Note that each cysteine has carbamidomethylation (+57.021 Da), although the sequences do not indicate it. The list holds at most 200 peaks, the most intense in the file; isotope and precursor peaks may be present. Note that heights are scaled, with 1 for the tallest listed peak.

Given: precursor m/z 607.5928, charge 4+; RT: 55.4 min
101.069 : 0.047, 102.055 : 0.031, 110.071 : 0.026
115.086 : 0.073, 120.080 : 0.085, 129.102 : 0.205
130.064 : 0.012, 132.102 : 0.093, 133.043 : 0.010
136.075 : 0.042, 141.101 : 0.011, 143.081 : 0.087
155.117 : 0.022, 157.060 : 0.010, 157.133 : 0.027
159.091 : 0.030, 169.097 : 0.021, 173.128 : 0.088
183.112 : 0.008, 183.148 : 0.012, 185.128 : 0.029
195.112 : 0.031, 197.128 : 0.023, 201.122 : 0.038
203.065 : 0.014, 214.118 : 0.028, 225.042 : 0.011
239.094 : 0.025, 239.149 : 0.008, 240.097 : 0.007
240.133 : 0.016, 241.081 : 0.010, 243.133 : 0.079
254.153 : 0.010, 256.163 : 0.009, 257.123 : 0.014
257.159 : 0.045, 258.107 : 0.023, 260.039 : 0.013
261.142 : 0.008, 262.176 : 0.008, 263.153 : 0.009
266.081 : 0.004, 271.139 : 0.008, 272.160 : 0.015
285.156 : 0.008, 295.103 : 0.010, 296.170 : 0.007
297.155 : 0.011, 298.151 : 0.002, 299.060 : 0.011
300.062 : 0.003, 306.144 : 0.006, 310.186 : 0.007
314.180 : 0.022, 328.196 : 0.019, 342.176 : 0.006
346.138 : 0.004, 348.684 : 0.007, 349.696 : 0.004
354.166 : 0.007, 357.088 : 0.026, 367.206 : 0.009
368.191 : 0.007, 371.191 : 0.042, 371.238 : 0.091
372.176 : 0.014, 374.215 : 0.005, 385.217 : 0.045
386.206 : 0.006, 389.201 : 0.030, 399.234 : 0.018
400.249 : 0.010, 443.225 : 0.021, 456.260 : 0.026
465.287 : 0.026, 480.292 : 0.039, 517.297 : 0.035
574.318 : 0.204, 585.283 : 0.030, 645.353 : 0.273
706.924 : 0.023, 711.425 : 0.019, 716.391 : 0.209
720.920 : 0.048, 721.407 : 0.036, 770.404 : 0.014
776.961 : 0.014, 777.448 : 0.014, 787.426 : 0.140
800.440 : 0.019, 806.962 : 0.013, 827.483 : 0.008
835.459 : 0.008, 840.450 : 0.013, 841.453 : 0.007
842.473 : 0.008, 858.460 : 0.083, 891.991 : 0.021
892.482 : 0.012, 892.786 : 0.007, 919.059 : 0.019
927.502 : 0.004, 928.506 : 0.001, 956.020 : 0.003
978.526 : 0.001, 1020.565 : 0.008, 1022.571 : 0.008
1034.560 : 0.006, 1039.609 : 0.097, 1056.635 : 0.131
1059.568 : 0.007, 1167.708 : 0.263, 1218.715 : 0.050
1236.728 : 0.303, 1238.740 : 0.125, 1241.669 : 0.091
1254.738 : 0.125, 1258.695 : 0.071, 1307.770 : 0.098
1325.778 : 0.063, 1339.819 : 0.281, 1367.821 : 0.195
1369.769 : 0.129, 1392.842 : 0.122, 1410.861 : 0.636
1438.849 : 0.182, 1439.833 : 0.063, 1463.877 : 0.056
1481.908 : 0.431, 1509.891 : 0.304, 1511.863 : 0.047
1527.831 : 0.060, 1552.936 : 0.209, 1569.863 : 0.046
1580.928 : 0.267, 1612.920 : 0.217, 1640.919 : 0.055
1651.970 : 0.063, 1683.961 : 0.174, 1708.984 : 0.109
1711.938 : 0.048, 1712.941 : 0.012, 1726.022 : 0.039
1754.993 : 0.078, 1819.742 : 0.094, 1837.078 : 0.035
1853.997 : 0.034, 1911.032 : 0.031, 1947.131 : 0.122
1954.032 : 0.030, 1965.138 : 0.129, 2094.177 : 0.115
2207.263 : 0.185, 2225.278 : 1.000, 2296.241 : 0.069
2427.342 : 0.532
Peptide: SDPRLRQFLQKSLAAAAGKQEL - almost certain, 99%
Modifications: none; Molecular formula: C106H179N33O32; Calculated mass: 2426.3394 Da; Matched intensity: 39%; From protein: Somatostatin (SST, P61278); Location: 27-48; Protein's organism: Homo sapiens; Measured neutral mass: 2426.342 Da; Order taken from the database: S1-D2, P3-L5, R6-Q10, S12-L13
Annotation:
mz,ion
132.102,y1
261.142,y2
389.201,y3
517.297,y4
574.318,y5
645.353,y6
716.391,y7
787.426,y8
858.460,y9
2225.278,y20
203.065,b2
285.156,b5^2+
1241.669,b10
1369.769,b11
1569.863,b13
1640.919,b14
1711.938,b15
891.991,b16^2+
1911.032,b18
956.020,b18^2+
2296.241,b21
243.133,y2-H2O
371.191,y3-H2O
372.176,y3-NH3
314.180,y6-H2O^2+
349.696,y7-H2O^2+
770.404,y8-NH3
385.217,y8-H2O^2+
840.450,y9-H2O
2207.263,y20-H2O
835.459,b7-H2O
1612.920,a14
1683.961,a15
2427.342,prec
214.118,int AAA
256.163,int LAA
257.159,int AGK
271.139,int AAAG
272.160,int SLA
328.196,int AAGK
443.225,int GKQE
101.069,imm. Q
102.055,imm. E
120.080,imm. F
841.453,y9-H2O 13C
1712.941,b15 13C

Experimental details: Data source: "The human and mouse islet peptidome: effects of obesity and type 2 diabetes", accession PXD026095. Species listed for the study: Homo sapiens and Mus musculus. Keep in mind that nobody digested this sample with a protease before measuring it. Tandem mass spectra were obtained on Q Exactive.